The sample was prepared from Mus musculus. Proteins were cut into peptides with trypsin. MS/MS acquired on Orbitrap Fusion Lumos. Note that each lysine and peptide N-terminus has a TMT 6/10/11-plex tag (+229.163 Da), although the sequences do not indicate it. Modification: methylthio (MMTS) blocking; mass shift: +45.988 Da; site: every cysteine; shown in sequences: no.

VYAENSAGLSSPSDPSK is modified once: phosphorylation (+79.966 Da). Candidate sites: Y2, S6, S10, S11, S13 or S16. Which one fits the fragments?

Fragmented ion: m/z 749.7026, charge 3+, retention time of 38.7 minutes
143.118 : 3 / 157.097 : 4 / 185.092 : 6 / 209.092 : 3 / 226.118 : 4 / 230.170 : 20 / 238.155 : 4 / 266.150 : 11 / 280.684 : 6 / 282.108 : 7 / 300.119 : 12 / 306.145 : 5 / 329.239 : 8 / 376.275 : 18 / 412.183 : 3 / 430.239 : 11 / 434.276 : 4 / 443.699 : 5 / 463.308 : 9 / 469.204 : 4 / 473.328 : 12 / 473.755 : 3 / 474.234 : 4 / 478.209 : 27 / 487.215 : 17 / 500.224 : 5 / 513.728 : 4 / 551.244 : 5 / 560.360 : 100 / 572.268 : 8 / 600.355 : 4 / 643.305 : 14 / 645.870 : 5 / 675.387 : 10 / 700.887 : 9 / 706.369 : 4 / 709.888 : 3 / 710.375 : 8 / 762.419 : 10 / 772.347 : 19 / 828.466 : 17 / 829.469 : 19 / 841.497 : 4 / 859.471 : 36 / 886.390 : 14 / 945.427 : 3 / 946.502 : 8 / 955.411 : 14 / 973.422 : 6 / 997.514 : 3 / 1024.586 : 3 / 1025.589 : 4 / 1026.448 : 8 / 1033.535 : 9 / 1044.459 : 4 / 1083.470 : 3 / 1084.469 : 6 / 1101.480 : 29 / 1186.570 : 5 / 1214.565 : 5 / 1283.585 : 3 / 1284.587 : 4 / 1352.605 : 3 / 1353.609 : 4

Y2 fits b3+ at 643.305, b4+ at 772.347 and b5+ at 886.390; the alternative, S6, fails to. Y2, not S10, is consistent with b4+ at 772.347, b5+ at 886.390 and b8+ at 1101.480. Evidence: b4+ at 772.347, b5+ at 886.390 and b8+ at 1101.480. Fits Y2. Does not fit S11. Modification site Y2, peptide VY(+79.97)AENSAGLSSPSDPSK.

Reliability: 0.99
Fragment ions:
* 376.28 = y1+ +K
* 463.31 = y2+ +S
* 560.36 = y3+ +P
* 280.68 = y3++
* 675.39 = y4+ +D
* 762.42 = y5+ +S
* 859.47 = y6+ +P
* 430.24 = y6++
* 946.50 = y7+ +S
* 473.76 = y7++
* 1033.54 = y8+ +S
* 329.24 = b1+ +V
* 572.27 = b2+ +Y(+79.97)
* 643.31 = b3+ +A
* 772.35 = b4+ +E
* 886.39 = b5+ +N
* 973.42 = b6+ +S
* 1044.46 = b7+ +A
* 1101.48 = b8+ +G
* 1214.57 = b9+ +L
* 955.41 = b6-H2O+
* 1026.45 = b7-H2O+
* 1083.47 = b8-H2O+
* 1283.59 = b10-H2O+
* 945.43 = a6+
* 1186.57 = a9+
* 157.10 = SP-CO internal
* 185.09 = SP internal
* 282.11 = PSD-H2O internal
* 300.12 = PSD internal
* 230.17 = cleaved tag
* 1284.59 = b10-H2O+ isotope